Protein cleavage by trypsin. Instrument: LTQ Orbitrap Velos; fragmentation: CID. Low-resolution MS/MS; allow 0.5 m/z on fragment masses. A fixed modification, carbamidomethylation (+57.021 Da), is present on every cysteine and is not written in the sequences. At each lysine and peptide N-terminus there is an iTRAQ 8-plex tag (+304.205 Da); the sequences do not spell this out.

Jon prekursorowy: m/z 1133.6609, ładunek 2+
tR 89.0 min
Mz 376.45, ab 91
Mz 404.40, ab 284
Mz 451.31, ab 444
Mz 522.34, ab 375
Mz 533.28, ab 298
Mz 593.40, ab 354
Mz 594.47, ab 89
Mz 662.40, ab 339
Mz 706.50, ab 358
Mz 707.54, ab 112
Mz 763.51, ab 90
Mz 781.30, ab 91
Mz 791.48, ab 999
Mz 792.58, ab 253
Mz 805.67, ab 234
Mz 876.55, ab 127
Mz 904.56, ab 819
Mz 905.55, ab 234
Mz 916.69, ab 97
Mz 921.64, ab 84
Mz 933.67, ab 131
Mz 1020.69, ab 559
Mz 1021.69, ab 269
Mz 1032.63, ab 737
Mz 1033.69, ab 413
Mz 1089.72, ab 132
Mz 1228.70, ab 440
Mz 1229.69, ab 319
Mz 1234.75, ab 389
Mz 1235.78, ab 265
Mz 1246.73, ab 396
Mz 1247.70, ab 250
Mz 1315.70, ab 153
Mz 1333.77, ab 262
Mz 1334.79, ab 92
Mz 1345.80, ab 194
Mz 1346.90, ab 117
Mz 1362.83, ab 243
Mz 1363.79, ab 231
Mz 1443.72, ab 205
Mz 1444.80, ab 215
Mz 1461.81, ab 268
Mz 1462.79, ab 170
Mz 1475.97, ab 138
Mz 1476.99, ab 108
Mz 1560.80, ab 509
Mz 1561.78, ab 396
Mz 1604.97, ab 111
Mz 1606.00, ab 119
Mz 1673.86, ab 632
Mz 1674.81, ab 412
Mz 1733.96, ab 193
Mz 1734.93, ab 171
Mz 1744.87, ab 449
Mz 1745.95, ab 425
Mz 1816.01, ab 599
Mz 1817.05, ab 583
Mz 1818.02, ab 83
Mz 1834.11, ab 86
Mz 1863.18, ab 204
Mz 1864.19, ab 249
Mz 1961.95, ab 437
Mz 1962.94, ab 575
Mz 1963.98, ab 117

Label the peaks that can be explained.
404.40 b1, 451.31 y1, 522.34 y2, 533.28 b2, 593.40 y3, 594.47 y3 isotope, 662.40 b3, 706.50 y4, 707.54 y4 isotope, 763.51 a4, 791.48 b4, 792.58 b4 isotope, 805.67 y5, 876.55 a5, 904.56 b5, 905.55 b5 isotope, 933.67 y6, 1020.69 y7, 1021.69 y7 isotope, 1032.63 b6, 1033.69 b6 isotope, 1228.70 b8-H2O, 1229.69 b8-H2O isotope, 1234.75 y9, 1235.78 y9 isotope, 1246.73 b8, 1247.70 b8 isotope, 1315.70 b9-H2O, 1333.77 b9, 1334.79 b9 isotope, 1345.80 y10-NH3, 1346.90 y10-NH3 isotope, 1362.83 y10, 1363.79 y10 isotope, 1443.72 b10-H2O, 1444.80 b10-NH3, 1461.81 b10, 1462.79 b10 isotope, 1475.97 y11, 1476.99 y11 isotope, 1560.80 b11, 1561.78 b11 isotope, 1604.97 y12, 1606.00 y12 isotope, 1673.86 b12, 1674.81 b12 isotope, 1733.96 y13, 1734.93 y13 isotope, 1744.87 b13, 1745.95 b13 isotope, 1816.01 b14, 1817.05 b14 isotope, 1863.18 y14, 1864.19 y14 isotope

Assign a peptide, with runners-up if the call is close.
VEEEIQTLSQVLAAK
Match confidence: confident

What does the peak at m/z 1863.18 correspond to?
The peak at m/z 1863.18 belongs to y14, i.e. the last 14 residues (EEEIQTLSQVLAAK), charge 1+.

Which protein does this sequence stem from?
Tumor protein D52 (Tpd52, A0ABK0LBP7, Rattus norvegicus), residues 184 to 198.

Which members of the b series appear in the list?
b1, b2, b3, b4, b5, b6, b8, b9, b10, b11, b12, b13 and b14.